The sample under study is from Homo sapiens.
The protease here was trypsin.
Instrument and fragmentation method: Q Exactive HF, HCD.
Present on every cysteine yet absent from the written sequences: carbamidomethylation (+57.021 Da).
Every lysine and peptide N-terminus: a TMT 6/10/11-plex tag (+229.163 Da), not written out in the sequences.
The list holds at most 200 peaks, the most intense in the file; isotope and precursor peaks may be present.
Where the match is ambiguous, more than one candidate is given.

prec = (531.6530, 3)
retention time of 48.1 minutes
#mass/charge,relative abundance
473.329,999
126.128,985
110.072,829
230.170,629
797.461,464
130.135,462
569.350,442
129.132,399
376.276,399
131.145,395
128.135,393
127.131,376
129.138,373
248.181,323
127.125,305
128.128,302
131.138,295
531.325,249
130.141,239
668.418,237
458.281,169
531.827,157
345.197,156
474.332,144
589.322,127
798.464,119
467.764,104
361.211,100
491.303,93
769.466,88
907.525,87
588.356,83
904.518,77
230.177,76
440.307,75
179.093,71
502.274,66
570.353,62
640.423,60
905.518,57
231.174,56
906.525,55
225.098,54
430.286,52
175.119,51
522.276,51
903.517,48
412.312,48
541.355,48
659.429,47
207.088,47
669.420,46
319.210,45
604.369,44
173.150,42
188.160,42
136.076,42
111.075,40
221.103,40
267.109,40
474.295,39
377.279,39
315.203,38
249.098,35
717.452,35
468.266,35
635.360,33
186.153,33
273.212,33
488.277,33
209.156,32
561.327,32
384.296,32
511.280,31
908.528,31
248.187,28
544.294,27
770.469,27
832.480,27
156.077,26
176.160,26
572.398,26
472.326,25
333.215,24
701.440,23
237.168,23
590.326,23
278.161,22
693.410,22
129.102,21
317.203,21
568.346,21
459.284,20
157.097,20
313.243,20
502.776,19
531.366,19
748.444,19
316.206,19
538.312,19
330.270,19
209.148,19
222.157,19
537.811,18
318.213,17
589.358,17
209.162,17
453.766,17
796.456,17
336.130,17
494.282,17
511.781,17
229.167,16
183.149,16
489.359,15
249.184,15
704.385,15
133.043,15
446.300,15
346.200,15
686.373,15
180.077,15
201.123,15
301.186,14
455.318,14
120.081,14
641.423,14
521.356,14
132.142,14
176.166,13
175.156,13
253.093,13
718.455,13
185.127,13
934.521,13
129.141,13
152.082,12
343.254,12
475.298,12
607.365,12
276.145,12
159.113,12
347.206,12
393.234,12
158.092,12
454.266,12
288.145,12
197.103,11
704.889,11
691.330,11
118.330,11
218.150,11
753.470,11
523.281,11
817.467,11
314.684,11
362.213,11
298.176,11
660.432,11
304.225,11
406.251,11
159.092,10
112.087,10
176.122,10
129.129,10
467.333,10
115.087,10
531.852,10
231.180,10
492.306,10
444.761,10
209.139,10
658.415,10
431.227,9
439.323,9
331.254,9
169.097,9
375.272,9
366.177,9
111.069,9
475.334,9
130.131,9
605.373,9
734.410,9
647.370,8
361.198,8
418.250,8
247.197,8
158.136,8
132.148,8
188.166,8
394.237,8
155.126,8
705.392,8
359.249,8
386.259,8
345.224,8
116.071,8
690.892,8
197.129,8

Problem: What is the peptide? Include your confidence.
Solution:
1) PIEVEHSVPK, very strong, 99%

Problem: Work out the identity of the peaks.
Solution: 110.07 imm(H) | 111.08 imm(H) iso1 | 126.13 reporter ion | 127.13 reporter ion | 127.13 reporter ion | 128.13 reporter ion | 128.14 reporter ion | 129.13 reporter ion | 129.13 reporter ion | 129.14 reporter ion | 129.14 reporter ion | 130.13 reporter ion | 130.14 reporter ion | 130.14 reporter ion | 131.14 reporter ion | 131.15 reporter ion | 132.14 reporter ion iso1 | 132.15 reporter ion iso1 | 197.10 int(HS-CO) | 197.13 int(VP) | 207.09 int(HS-H2O) | 225.10 int(HS) | 230.17 whole tag | 231.17 whole tag iso1 | 237.17 y2++ | 249.10 int(EH-H2O) | 267.11 int(EH) | 359.25 y1-NH3 | 366.18 int(VEH) | 376.28 y1 | 377.28 y1 iso1 | 412.31 a2 | 440.31 b2 | 455.32 y2-H2O | 467.76 b6++ | 468.27 b6++ iso1 | 473.33 y2 | 474.33 y2 iso1 | 475.33 y2 iso2 | 502.27 b7-H2O++ | 502.78 b7-H2O++ iso1 | 511.28 b7++ | 511.78 b7++ iso1 | 541.36 a3 | 569.35 b3 | 570.35 b3 iso1 | 572.40 y3 | 640.42 a4 | 641.42 y4-H2O | 659.43 y4 | 660.43 y4 iso1 | 668.42 b4 | 669.42 b4 iso1 | 769.47 a5 | 770.47 a5 iso1 | 797.46 b5 | 798.46 b5 iso1 | 906.53 a6 | 907.53 y6-H2O | 908.53 y6-H2O iso1 | 934.52 b6

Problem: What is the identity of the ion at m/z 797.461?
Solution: The annotation at m/z 797.461 is b5, which stands for the first 5 residues (PIEVE), charge 1+.

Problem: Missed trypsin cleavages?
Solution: Missed sites: 0.